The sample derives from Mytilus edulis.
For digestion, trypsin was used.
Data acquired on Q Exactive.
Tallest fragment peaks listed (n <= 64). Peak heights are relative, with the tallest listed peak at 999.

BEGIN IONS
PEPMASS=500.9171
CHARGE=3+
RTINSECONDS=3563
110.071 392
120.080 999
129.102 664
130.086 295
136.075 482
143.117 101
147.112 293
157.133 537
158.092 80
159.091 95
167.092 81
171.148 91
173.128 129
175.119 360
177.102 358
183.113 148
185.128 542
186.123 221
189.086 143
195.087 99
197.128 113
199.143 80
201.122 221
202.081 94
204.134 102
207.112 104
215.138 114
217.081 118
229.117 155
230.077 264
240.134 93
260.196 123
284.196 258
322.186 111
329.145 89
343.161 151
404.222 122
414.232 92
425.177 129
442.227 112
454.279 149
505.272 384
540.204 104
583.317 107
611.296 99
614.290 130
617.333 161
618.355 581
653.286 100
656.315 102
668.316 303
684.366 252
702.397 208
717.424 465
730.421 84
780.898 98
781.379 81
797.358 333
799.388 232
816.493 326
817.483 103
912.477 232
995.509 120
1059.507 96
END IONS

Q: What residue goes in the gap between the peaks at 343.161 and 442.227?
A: A difference of 99.066 is observed; it matches valine (V), residue mass 99.068.

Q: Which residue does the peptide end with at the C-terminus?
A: It is lysine (K).

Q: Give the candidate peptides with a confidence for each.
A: LDNVM(ox)LDTEGHIK
Estimated confidence: 99%

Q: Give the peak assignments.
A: 147.112 is y1, 260.196 is y2, 454.279 is y4, 583.317 is y5, 684.366 is y6, 799.388 is y7, 912.477 is y8, 1059.507 is y9, 229.117 is b2, 343.161 is b3, 442.227 is b4, 129.102 is y1-H2O, 130.086 is y1-NH3, 781.379 is y7-H2O, 995.509 is y9-CH4SO, 201.122 is a2, 414.232 is a4, 329.145 is internal DNV, 425.177 is internal TEGH, 110.071 is Imm-H
Likely co-fragmented peptide: AIVVITATGR (2+, m/z 500.81): 175.119 is y1, 185.128 is b2, 284.196 is b3, 404.222 is y4, 505.272 is y5, 618.355 is y6, 717.424 is y7, 816.493 is y8